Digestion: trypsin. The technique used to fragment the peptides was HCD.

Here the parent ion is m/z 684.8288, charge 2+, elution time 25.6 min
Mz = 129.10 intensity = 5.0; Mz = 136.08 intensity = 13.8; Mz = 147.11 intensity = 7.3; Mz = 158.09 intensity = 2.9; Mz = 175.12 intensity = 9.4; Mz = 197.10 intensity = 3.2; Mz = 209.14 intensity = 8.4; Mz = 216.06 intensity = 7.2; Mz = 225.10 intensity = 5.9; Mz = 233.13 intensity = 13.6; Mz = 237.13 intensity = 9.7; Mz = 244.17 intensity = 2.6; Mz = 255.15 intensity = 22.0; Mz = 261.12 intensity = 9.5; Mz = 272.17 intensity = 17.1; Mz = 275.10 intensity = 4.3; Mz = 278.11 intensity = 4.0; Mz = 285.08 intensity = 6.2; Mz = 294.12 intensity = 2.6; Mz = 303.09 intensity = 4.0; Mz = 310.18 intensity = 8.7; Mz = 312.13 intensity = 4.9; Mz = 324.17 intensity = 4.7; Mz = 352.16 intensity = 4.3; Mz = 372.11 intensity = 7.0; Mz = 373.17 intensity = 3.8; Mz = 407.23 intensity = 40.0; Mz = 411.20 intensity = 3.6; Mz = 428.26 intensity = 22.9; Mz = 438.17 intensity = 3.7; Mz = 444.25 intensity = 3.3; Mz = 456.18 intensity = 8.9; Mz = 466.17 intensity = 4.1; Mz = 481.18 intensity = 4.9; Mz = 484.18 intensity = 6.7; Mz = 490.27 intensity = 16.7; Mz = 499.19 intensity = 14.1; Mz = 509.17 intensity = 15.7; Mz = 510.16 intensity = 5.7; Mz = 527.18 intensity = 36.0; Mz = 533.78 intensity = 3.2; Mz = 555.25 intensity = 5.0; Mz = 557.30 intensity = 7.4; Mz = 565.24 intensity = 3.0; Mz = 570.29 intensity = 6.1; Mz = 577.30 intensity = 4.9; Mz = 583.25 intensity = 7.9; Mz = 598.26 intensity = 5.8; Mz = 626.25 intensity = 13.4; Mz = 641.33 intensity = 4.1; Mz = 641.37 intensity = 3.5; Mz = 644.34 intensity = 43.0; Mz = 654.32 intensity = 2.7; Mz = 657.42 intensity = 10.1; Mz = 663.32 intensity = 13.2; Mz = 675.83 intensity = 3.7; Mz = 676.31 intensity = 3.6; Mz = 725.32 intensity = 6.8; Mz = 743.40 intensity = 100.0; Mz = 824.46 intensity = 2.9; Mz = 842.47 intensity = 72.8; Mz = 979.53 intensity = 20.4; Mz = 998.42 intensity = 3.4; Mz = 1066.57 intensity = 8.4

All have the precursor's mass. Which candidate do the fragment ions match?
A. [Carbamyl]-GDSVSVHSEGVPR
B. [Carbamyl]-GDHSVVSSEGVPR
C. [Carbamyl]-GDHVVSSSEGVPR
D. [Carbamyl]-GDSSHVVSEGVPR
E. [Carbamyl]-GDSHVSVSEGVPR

Option D: [Carbamyl]-GDSSHVVSEGVPR.

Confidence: 99%
Annotation: y1-NH3 (158.09); y1 (175.12); int. SH-CO (197.10); int. HV-CO (209.14); b2 (216.06); int. SH (225.10); int. HV (237.13); y2-NH3 (255.15); y2 (272.17); a3 (275.10); b3-H2O (285.08); int. SSH-H2O (294.12); b3 (303.09); int. SSH (312.13); int. SHV (324.17); b4-H2O (372.11); int. VSEG (373.17); int. SSHV (411.20); y4 (428.26); y9++ (490.27); a5 (499.19); b5-H2O (509.17); b5 (527.18); y10++ (533.78); y5 (557.30); y11++ (577.30); a6 (598.26); b6 (626.25); y6 (644.34); precursor-H2O++ (675.83); precursor-NH3++ (676.31); b7 (725.32); y7 (743.40); y8-H2O (824.46); y8 (842.47); y9 (979.53); b10 (998.42); y10 (1066.57)